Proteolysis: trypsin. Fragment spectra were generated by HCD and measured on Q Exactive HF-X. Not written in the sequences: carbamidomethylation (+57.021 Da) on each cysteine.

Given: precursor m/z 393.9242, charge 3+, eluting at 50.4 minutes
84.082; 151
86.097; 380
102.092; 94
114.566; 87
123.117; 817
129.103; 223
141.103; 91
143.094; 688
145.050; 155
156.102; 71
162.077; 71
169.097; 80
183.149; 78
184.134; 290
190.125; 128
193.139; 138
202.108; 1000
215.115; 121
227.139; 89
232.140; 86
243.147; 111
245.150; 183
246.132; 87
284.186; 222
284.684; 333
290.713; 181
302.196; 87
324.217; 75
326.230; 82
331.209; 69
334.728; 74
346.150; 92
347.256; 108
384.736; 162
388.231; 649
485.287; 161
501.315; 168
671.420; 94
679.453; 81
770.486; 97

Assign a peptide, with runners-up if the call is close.
APLKVGIIGVGR
Certainty: 0.99

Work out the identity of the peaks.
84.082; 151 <immonium K-NH3>
86.097; 380 <immonium L/I>
102.092; 94 <n/a>
114.566; 87 <n/a>
123.117; 817 <n/a>
129.103; 223 <n/a>
141.103; 91 <a2>
143.094; 688 <n/a>
145.050; 155 <n/a>
156.102; 71 <n/a>
162.077; 71 <n/a>
169.097; 80 <b2>
183.149; 78 <n/a>
184.134; 290 <n/a>
190.125; 128 <n/a>
193.139; 138 <n/a>
202.108; 1000 <n/a>
215.115; 121 <y2-NH3>
227.139; 89 <n/a>
232.140; 86 <y2>
243.147; 111 <n/a>
245.150; 183 <n/a>
246.132; 87 <n/a>
284.186; 222 <n/a>
284.684; 333 <n/a>
290.713; 181 <n/a>
302.196; 87 <n/a>
324.217; 75 <n/a>
326.230; 82 <n/a>
331.209; 69 <y3>
334.728; 74 <n/a>
346.150; 92 <n/a>
347.256; 108 <n/a>
384.736; 162 <n/a>
388.231; 649 <y4>
485.287; 161 <n/a>
501.315; 168 <y5>
671.420; 94 <y7>
679.453; 81 <b7>
770.486; 97 <y8>